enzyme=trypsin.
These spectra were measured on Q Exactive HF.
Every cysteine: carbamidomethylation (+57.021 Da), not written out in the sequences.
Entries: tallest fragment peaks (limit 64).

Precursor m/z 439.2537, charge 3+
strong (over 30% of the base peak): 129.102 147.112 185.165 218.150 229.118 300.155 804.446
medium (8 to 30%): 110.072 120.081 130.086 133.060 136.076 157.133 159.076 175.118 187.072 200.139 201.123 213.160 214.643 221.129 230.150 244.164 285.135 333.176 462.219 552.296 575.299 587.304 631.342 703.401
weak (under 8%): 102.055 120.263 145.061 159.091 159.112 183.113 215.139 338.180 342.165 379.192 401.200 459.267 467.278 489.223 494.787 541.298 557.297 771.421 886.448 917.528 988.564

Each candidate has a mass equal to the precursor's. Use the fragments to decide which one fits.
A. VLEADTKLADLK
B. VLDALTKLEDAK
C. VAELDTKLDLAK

B: VLDALTKLEDAK. Matching b and y ions: 3 for A, 13 for B and 3 for C.

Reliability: 99%
Peak labels: y1 at 147.11 | y2 at 218.15 | y3 at 333.18 | y4 at 462.22 | y5 at 575.30 | y6 at 703.40 | y7 at 804.45 | y8 at 917.53 | y8^2+ at 459.27 | y9 at 988.56 | y9^2+ at 494.79 | y10^2+ at 552.30 | b2 at 213.16 | y1-18 at 129.10 | y1-17 at 130.09 | y2-18 at 200.14 | y2-17 at 201.12 | y5-18 at 557.30 | a2 at 185.17 | internal-DA-28 at 159.08 | internal-DA at 187.07 | internal-LT at 215.14 | internal-LD at 229.12 | internal-TK at 230.15 | internal-LDA at 300.16 | internal-DALT at 401.20 | E immonium at 102.06